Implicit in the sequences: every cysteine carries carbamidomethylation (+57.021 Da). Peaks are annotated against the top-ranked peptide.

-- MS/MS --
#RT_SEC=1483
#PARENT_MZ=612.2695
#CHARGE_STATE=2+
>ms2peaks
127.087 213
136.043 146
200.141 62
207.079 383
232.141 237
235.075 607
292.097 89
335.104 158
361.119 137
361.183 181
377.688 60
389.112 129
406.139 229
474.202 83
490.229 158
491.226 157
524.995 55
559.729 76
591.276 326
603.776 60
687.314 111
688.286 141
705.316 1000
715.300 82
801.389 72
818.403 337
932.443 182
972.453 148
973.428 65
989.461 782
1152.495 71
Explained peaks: 232.141 y2 | 361.183 y3 | 490.229 y4 | 591.276 y5 | 705.316 y6 | 818.403 y7 | 932.443 y8 | 989.461 y9 | 1152.495 y10 | 235.075 b2 | 292.097 b3 | 406.139 b4 | 688.286 y6-NH3 | 389.112 b4-NH3 | 207.079 a2 | 335.104 internal M[Dioxidation]GN
Best match: AM[Dioxidation]GNINTEEGR, 90%
Modified residues: dioxidation on M2; Calculated mass: 1222.5248 Da; Mass error: -0.3 ppm; Protein: Uncharacterized protein (RvY_14284-1, A0A1D1VQT6); Precursor neutral mass: 1222.524 Da; Order not shown by the fragments: G10-R11

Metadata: The study's record names Ramazzottius varieornatus and Hypsibius exemplaris. The digesting enzyme was trypsin. Acquisition: HCD on Orbitrap Exploris 480.